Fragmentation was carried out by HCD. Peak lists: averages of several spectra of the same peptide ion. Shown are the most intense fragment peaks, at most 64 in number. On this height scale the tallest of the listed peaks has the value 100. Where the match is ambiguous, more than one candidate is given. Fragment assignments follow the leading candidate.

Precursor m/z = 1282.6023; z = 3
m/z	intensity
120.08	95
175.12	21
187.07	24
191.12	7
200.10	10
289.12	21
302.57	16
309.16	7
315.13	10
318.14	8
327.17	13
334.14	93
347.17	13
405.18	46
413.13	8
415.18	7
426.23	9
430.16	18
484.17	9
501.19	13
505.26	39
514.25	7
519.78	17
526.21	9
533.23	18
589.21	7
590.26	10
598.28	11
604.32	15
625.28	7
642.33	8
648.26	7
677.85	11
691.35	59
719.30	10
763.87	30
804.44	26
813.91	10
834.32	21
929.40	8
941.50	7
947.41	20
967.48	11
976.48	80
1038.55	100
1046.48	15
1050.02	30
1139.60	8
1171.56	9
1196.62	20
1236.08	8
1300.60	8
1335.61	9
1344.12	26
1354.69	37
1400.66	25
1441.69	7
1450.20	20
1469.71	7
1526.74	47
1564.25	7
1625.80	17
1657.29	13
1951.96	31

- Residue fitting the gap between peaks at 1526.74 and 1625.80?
  Difference 99.06, in line with valine (V) (residue mass 99.07).

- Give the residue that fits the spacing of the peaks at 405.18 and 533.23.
  Delta = 128.05; match: glutamine (Q) (residue mass 128.06).

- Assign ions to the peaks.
  y1 175.12
y4 505.26
y5 604.32
y6 691.35
y7 804.44
y8 941.50
y9 1038.55
y9 2+ 519.78
y10 1139.60
y11 1196.62
y12 2+ 642.33
y13 1354.69
y13 2+ 677.85
y14 1469.71
y15 1526.74
y15 2+ 763.87
y16 1625.80
y19 1951.96
y19 2+ 976.48
y20 2+ 1050.02
y22 2+ 1171.56
y23 2+ 1236.08
y24 2+ 1300.60
y25 2+ 1344.12
y26 2+ 1400.66
y27 2+ 1450.20
y29 2+ 1564.25
y31 2+ 1657.29
b2 187.07
b3 334.14
b4 405.18
b5 533.23
b6 590.26
b7 719.30
b8 834.32
b9 947.41
b10 1046.48
y19-H2O 2+ 967.48
y25-NH3 2+ 1335.61
y27-NH3 2+ 1441.69
b9-H2O 929.40
int. AQ 200.10
int. PTQ-H2O 309.16
int. QGE 315.13
int. PTQ 327.17
int. FAQ 347.17
int. GEDI 415.18
int. PTQV 426.23
int. QGED 430.16
int. PTQVGD 598.28
Imm-F 120.08

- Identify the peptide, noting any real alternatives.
  DAFAQGEDIVLSEENEFPTQVGDASGTPHLSVGC(cam)IR [secure, 99%]

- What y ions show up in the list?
  y1, y4, y5, y6, y7, y8, y9, y10, y11, y12, y13, y14, y15, y16, y19, y20, y22, y23, y24, y25, y26, y27, y29 and y31.

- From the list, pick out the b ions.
  b2, b3, b4, b5, b6, b7, b8, b9 and b10.

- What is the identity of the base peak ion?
  You are looking at y9 at m/z 1038.55, which corresponds to the last 9 residues (PHLSVGCIR), charge 1+.

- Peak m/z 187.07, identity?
  m/z 187.07 represents b2, namely the first 2 residues (DA), charge 1+.